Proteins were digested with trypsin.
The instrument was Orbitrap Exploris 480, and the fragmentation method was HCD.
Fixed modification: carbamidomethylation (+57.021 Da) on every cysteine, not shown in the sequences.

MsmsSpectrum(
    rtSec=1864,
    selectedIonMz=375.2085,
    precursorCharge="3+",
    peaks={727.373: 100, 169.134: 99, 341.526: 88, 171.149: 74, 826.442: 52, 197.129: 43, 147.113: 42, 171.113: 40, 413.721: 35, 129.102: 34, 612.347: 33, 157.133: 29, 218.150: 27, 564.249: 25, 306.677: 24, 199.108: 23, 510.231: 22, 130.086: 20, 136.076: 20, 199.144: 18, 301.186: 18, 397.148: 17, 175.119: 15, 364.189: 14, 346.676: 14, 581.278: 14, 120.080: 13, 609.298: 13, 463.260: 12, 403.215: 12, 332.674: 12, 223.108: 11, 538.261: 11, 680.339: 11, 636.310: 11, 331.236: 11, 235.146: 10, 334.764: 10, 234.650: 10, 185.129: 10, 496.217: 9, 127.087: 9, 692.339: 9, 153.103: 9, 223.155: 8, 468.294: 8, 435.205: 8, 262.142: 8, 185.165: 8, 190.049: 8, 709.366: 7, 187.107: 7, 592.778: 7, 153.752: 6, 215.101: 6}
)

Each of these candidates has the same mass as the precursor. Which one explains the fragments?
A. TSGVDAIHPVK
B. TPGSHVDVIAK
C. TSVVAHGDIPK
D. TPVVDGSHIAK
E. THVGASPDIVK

Candidate D. Matches (b and y ions) = 1 for A, 5 for B, 1 for C, 13 for D and 1 for E.

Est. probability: 0.99
Annotation:
129.102 → y1-H2O
130.086 → y1-NH3
147.113 → y1
171.113 → a2
199.108 → b2
218.150 → y2
234.650 → y4 2+
306.677 → y6 2+
331.236 → y3
341.526 → y10 3+
364.189 → y7 2+
397.148 → internal DGSH
413.721 → y8 2+
463.260 → y9 2+
468.294 → y4
612.347 → y6
709.366 → y7-H2O
727.373 → y7
826.442 → y8